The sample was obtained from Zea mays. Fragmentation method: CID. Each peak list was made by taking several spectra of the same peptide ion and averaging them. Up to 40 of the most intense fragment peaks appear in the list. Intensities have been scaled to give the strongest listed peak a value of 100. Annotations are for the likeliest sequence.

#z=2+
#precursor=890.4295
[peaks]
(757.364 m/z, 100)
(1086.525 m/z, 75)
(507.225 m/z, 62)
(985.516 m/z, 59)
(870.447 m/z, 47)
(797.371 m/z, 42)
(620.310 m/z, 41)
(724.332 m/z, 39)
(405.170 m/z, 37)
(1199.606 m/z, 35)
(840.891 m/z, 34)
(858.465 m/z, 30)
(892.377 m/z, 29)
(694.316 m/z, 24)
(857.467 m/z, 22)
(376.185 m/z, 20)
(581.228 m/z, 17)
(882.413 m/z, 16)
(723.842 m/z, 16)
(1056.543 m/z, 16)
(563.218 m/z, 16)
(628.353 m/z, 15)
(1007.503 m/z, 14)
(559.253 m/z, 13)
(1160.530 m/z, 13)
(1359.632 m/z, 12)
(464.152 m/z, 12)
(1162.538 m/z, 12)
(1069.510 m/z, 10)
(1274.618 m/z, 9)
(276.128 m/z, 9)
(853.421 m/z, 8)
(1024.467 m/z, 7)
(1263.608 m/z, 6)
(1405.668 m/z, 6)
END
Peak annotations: 376.185 -> y3, 507.225 -> y4, 620.310 -> y5, 757.364 -> y6, 870.447 -> y7, 1086.525 -> y9, 1199.606 -> y10, 1359.632 -> y11, 723.842 -> y12++, 797.371 -> y13++, 840.891 -> y14++, 581.228 -> b5, 694.316 -> b6, 1160.530 -> b10, 853.421 -> y7-NH3, 1069.510 -> y9-NH3, 563.218 -> b5-H2O, 892.377 -> b8-H2O
Candidate peptides:
* VSFSC[Carbamidomethyl]ISELHLMSNR - 99%
PTMs: carbamidomethylation on C5; Calculated monoisotopic mass: 1778.8444 Da; Order not shown by the fragments: S7-E8, S13-R15